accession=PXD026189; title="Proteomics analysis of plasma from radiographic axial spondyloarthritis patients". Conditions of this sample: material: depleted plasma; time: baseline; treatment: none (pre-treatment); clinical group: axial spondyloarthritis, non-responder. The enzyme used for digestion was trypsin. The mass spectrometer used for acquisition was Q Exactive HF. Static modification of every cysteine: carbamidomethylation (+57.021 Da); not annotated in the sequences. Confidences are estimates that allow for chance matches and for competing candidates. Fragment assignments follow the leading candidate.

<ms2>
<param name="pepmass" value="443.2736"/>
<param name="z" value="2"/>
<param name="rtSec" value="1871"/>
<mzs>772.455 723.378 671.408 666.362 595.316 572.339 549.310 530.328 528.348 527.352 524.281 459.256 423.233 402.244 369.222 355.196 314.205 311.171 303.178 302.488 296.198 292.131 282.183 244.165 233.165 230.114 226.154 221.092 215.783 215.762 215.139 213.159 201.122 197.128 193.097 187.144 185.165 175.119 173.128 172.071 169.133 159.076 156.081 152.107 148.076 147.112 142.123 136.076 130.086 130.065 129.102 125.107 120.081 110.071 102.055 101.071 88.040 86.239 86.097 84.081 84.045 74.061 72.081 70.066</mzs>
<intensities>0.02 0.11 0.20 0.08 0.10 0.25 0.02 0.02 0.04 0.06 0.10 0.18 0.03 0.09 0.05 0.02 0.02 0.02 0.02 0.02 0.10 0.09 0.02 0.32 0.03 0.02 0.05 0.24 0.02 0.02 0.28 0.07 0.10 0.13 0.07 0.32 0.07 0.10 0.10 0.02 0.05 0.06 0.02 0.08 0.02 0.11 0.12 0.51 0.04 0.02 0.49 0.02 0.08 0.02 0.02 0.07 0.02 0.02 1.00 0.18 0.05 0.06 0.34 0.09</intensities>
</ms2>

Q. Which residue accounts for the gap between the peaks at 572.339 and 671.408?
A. The peaks are 99.069 apart, matching valine (V) with residue mass 99.068.

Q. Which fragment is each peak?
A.
y1: 147.112
y2: 244.165
y4: 459.256
y5: 572.339
y6: 671.408
b2: 215.139
b3: 314.205
y1-H2O: 129.102
y1-NH3: 130.086
y2-H2O: 226.154
y3-NH3: 355.196
b2-H2O: 197.128
b3-H2O: 296.198
a1: 74.061
a2: 187.144
IS-CO internal: 173.128
LV-CO internal: 185.165
IS internal: 201.122
LV internal: 213.159
imm. P: 70.066
imm. V: 72.081
imm. Q-NH3: 84.045
imm. K-NH3: 84.081
imm. L/I: 86.097
imm. Q: 101.071

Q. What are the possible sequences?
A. TLVISQPK
Estimated confidence: very high, 98%

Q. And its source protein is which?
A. Tyrosine-protein phosphatase non-receptor type 13 (PTPN13, Q12923), residues 1172 to 1179.

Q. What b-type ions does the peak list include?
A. b2 and b3.